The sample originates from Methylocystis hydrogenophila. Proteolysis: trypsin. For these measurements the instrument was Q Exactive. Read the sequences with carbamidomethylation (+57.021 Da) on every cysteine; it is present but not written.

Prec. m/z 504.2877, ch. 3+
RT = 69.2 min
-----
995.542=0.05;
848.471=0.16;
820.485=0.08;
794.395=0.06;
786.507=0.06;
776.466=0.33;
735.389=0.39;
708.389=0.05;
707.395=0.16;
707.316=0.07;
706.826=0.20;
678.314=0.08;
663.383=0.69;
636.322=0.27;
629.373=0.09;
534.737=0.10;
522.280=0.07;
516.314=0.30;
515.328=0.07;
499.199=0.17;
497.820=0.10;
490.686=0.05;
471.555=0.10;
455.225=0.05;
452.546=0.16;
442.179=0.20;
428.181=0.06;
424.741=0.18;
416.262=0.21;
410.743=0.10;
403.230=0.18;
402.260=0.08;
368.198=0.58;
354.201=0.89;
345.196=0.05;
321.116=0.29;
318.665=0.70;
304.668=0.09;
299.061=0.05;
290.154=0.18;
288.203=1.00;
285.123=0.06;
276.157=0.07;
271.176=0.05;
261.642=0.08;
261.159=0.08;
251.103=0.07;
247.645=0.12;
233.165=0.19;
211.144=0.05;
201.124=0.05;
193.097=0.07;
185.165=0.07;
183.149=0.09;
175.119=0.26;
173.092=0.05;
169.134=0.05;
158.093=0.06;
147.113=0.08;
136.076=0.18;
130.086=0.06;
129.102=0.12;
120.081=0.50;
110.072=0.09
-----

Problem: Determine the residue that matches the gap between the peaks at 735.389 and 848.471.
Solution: Delta = 113.082; match: leucine or isoleucine (L/I) (residue mass 113.084).

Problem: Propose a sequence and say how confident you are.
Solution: IRDHGGVLFIDLR
Match probability: 99%

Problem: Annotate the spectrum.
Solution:
mz,ion
110.072,imm(H)
120.081,imm(F)
158.093,y_1-17
175.119,y_1
233.165,internal LF-28
261.159,internal LF
261.642,b_4^2
271.176,y_2-17
288.203,y_2
290.154,b_5^2
318.665,b_6^2
368.198,b_7^2
403.230,y_3
424.741,b_8^2
516.314,y_4
522.280,b_4
636.322,b_6
663.383,y_5
707.395,a_7
735.389,b_7
776.466,y_6
848.471,b_8
995.542,b_9

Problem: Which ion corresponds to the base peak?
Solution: The signal at m/z 288.203 corresponds to y_2, namely the last 2 residues (LR), charge 1+.

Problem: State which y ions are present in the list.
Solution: y1, y2, y3, y4, y5 and y6.